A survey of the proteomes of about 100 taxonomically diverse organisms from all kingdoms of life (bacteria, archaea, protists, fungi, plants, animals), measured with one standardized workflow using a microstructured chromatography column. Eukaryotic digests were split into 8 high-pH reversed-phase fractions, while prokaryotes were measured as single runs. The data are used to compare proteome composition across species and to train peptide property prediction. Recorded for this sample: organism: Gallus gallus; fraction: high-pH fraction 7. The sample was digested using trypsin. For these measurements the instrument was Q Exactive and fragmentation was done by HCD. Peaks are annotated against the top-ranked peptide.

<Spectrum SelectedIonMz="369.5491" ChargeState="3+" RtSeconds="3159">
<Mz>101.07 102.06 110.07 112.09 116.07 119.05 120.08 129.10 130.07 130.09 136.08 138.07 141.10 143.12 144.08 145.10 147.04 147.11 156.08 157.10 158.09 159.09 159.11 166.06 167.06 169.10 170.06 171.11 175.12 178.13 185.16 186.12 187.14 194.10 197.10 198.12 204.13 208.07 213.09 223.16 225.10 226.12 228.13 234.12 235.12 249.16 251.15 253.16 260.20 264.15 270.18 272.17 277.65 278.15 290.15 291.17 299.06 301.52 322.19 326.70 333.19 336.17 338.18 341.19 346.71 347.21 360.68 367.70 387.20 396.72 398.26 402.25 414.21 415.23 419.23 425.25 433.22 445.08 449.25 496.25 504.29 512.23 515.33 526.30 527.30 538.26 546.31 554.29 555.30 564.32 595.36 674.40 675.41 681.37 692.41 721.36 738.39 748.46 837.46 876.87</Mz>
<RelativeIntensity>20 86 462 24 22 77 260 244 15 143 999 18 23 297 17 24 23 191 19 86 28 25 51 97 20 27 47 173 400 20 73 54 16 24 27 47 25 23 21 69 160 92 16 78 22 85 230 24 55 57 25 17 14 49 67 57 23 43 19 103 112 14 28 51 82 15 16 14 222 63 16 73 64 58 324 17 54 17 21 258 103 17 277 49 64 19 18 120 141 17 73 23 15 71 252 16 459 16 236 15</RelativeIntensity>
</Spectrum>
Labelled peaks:
  112.09 immonium R-NH3
  129.10 a2
  136.08 immonium Y
  157.10 b2
  158.09 y1-NH3
  175.12 y1
  270.18 b3
  333.19 y3
  341.19 y5++
  419.23 y7++
  496.25 y4
  504.29 y9++
  681.37 y5
  721.36 y6-NH3
  738.39 y6
  837.46 y7
Potential peptides:
  VGIVGK[Carbamidomethyl]YGTR [probable, 90%]
Calculated monoisotopic mass: 1105.6244 Da | Precursor error: +1.0 ppm | Backbone bonds with an ion: 8 of 9 | Measured neutral mass: 1105.625 Da